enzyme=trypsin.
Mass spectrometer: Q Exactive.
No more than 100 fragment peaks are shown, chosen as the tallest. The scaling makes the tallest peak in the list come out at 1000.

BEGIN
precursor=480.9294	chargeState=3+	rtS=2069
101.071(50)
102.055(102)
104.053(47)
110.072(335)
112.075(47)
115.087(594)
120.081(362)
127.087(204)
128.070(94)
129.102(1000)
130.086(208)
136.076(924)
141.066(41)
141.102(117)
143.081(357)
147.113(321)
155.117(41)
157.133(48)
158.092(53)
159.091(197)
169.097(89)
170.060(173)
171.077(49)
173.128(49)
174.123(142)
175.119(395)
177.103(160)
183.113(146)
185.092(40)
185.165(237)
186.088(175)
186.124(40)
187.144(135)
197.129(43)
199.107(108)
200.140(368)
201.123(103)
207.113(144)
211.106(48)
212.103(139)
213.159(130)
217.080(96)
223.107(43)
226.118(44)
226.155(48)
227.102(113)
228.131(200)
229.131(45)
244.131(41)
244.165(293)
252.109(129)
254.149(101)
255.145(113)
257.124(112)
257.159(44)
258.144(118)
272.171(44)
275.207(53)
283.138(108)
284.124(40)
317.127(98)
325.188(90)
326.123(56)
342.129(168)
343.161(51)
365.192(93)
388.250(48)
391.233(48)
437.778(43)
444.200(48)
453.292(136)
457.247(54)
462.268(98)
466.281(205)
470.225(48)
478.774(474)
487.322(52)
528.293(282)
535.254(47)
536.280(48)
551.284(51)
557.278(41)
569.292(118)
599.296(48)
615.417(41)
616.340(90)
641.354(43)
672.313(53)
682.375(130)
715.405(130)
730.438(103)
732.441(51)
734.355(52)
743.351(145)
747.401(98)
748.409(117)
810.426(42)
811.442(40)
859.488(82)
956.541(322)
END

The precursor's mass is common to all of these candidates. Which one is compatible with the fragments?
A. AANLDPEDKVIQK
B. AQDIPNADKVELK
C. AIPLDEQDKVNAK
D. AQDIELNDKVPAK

The answer is AANLDPEDKVIQK, option A.

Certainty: 0.99
Explained peaks: 147.11 is y(1) | 388.25 is y(3) | 487.32 is y(4) | 244.17 is y(4) 2+ | 615.42 is y(5) | 730.44 is y(6) | 859.49 is y(7) | 956.54 is y(8) | 478.77 is y(8) 2+ | 457.25 is y(12) 3+ | 143.08 is b(2) | 257.12 is b(3) | 129.10 is y(1)-H2O | 130.09 is y(1)-NH3 | 257.16 is y(2)-H2O | 258.14 is y(2)-NH3 | 115.09 is a(2) | 229.13 is a(3) | 342.13 is DPE internal | 343.16 is NLD internal | 470.23 is PEDK internal | 569.29 is PEDKV internal | 682.38 is PEDKVI internal | 101.07 is imm(Q) | 102.06 is imm(E)